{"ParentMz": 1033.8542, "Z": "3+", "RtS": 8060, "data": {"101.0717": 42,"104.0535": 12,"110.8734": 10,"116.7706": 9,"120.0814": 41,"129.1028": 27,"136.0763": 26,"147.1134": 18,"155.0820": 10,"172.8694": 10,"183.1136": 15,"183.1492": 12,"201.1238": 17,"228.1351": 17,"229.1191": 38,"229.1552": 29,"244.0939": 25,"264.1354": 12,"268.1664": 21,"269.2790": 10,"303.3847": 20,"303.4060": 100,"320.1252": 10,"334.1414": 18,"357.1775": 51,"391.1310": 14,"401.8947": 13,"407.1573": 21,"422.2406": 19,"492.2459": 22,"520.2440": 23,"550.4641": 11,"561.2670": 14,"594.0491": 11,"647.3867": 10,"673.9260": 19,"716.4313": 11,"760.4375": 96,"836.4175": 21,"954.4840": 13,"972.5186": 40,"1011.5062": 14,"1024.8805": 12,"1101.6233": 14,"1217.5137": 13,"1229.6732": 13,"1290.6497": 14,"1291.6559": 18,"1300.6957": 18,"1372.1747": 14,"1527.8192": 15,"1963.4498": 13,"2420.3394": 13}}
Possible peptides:
  LDQYLDFAINSYEVQAEKPDPQIFQK	90%
Modified residues: none
Molecular formula: C142H211N33O45
Precursor mass error: +5.5 ppm
Bond coverage: 10 of 25
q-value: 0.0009
Protein: Rhythmically expressed gene 2 protein (Reg-2, Q94915)
Protein positions: 157-182
Organism: Drosophila melanogaster
Observed mass: 3098.541 Da
Residues whose order the peaks leave open: L1-D2, L5-E13, V14-Q15, A16-K18, P19-D20, P21-Q22, F24-Q25
Peak assignments: 101.0717 -> imm Q | 120.0814 -> imm F | 129.1028 -> y1-H2O+ | 136.0763 -> imm Y | 147.1134 -> y1+ | 201.1238 -> a2+ | 228.1351 -> internal IN | 229.1191 -> b2+ | 244.0939 -> internal DQ | 268.1664 -> y4++ | 334.1414 -> internal DFA | 357.1775 -> b3+ | 407.1573 -> internal DQY | 422.2406 -> y3+ | 492.2459 -> a4+ | 520.2440 -> b4+ | 760.4375 -> y6+ | 972.5186 -> y8+ | 1290.6497 -> y22++ | 1300.6957 -> y11+ | 1527.8192 -> y13+

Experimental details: Source organism: Drosophila melanogaster. The proteins had been digested by trypsin. Fragmentation | HCD.